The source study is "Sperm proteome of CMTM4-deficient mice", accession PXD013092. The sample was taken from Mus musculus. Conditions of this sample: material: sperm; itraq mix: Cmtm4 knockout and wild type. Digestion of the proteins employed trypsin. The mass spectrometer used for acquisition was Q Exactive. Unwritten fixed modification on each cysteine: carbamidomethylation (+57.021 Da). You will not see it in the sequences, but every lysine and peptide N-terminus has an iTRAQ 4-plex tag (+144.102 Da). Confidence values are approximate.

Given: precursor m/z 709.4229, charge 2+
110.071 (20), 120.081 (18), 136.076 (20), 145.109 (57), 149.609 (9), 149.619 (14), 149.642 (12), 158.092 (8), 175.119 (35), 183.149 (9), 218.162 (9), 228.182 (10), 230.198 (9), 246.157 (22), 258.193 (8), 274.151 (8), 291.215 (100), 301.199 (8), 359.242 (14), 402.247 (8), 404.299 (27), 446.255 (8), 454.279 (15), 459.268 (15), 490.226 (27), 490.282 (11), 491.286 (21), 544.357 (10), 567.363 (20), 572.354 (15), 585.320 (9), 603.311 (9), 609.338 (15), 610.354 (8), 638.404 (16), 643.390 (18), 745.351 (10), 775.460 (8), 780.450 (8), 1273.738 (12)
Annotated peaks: 291.215 y(1) | 404.299 y(2) | 567.363 y(3) | 638.404 y(4) | 775.460 y(5) | 258.193 b(1) | 402.247 b(3) | 459.268 b(4) | 572.354 b(5) | 643.390 b(6) | 780.450 b(7) | 230.198 a(1) | 544.357 a(5) | 110.071 imm. H | 136.076 imm. Y | 145.109 cleaved tag
Possible sequences:
- IGSGLAHAYIK (confident, 99%)
Modified residues: only the fixed ones
Error: -1.4 ppm
Explained intensity: 53%
Bond coverage: 9 of 10
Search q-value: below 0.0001
Protein match: Leucine-rich repeat-containing protein 23 (Lrrc23, O35125)
Location: 60-70
Species: Mus musculus
Observed mass: 1416.831 Da
Residues the ladder does not order: G2-S3